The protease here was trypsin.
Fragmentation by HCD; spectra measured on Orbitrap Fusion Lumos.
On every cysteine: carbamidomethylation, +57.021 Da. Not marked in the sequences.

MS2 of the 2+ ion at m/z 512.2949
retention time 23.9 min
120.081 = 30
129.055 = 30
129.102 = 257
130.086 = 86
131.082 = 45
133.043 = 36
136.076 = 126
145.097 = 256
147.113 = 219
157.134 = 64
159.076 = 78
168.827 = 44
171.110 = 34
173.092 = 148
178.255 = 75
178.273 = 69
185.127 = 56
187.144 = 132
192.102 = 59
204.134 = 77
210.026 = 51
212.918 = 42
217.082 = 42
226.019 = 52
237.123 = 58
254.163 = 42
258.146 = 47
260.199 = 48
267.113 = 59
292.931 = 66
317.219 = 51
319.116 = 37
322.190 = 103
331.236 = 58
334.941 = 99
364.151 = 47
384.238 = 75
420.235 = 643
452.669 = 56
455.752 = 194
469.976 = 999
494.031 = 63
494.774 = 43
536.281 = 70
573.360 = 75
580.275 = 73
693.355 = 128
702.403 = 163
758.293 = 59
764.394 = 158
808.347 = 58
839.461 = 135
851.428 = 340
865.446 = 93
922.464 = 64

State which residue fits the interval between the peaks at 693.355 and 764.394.
Difference 71.039, in line with alanine (A) (residue mass 71.037).

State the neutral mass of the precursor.
From (m/z − 1.00728) × 2 we get 1022.575 Da.

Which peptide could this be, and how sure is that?
LAHEIEALK
Est. probability: 99%

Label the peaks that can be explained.
147.113  y1
260.199  y2
331.236  y3
573.360  y5
702.403  y6
839.461  y7
420.235  y7^2
455.752  y8^2
185.127  b2
322.190  b3
693.355  b6
764.394  b7
129.102  y1-18
130.086  y1-17
157.134  a2

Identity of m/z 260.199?
The peak at m/z 260.199 comes from y2, that is, the last 2 residues (LK), charge 1+.

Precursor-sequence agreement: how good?
The deviation from the calculated m/z of 512.2953 is -0.8 ppm.

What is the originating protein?
Nardilysin (Nrdc, Q8BHG1), residues 1064 to 1072.

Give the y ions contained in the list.
y1, y2, y3, y5, y6, y7 and y8.